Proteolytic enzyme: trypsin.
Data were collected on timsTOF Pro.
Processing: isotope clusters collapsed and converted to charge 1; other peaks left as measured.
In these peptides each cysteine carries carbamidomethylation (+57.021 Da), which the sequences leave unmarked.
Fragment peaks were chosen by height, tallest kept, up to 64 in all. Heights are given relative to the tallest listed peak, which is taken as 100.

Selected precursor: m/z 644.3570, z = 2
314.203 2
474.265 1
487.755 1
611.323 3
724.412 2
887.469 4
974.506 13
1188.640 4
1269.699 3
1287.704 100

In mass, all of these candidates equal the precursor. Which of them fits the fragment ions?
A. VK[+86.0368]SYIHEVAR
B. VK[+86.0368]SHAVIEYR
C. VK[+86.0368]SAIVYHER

A, sequence VK[+86.0368]SYIHEVAR.

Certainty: good
Identified fragments:
ion	m/z
y4	474.265
y5	611.323
y6	724.412
y7	887.469
y8	974.506
y8++	487.755
y9	1188.640
b2	314.203
parent	1287.704